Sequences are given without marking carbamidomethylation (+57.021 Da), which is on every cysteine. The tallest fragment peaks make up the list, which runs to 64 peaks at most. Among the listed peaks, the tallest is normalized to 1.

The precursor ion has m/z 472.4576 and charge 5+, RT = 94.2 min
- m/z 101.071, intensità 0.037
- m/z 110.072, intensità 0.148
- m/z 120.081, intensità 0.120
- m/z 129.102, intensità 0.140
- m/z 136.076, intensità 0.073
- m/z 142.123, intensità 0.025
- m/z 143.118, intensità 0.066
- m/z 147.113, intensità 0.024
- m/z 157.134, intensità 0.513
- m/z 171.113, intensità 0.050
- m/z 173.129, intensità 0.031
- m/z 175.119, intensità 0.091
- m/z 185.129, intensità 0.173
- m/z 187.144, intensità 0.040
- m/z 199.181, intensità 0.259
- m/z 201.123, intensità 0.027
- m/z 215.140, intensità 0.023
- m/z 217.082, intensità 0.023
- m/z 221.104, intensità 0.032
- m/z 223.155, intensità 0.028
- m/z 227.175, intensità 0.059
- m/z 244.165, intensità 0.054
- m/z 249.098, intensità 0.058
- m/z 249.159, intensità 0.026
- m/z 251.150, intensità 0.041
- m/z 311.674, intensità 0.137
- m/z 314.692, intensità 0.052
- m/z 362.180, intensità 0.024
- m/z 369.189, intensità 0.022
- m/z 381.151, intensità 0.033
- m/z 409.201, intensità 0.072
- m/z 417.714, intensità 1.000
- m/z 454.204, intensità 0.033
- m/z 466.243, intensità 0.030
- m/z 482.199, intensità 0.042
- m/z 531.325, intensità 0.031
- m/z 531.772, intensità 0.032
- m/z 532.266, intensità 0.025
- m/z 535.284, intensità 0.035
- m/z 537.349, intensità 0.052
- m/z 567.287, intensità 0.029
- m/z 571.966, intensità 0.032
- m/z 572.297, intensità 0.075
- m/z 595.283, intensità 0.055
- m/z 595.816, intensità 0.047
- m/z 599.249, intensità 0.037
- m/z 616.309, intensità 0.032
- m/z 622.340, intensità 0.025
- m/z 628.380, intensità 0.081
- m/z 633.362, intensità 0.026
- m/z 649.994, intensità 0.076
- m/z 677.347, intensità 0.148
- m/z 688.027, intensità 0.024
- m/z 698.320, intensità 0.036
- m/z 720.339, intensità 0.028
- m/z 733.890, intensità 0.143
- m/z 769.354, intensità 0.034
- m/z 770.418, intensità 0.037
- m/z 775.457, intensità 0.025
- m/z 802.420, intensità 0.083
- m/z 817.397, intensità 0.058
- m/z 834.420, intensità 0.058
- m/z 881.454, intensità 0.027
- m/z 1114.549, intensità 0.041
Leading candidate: ALLLTDQHLYKLDPDRQYR [0.99]
Chemical formula: C106H168N30O31
Theoretical neutral mass: 2357.2492 Da
Explained intensity: 72%
Cleavages seen: 13 of 18
Source protein: Unconventional myosin-Ig (MYO1G, B0I1T2)
Measured neutral mass: 2357.252 Da
Peak identities:
imm. Q: 101.07
imm. H: 110.07
imm. Y: 136.08
a2: 157.13
y1: 175.12
b2: 185.13
int. LT-CO: 187.14
int. LL-CO: 199.18
int. LT: 215.14
int. TD: 217.08
int. HL-CO: 223.16
int. LL: 227.18
int. HL: 251.15
y4^2: 311.67
y5^2: 369.19
int. DQH: 381.15
y6-NH3^2: 409.20
y6^2: 417.71
y3: 466.24
int. TDQH: 482.20
y8^2: 531.77
y12^3: 535.28
y9^2: 595.82
y14^3: 616.31
y4: 622.34
y15^3: 649.99
y10^2: 677.35
y5-NH3: 720.34
y11^2: 733.89
y12^2: 802.42
y6-NH3: 817.40
y6: 834.42

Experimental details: The biological source of the sample is Homo sapiens. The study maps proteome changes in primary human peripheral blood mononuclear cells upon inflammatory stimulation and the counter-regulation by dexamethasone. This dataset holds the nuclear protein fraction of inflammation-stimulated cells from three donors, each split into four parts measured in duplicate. Experimental condition: material: peripheral blood mononuclear cells; treatment: inflammatory stimulation; extract: nuclear proteins; method: Q Exactive LC-MS/MS. Proteins were subjected to digestion with trypsin. How were the ions fragmented? By HCD.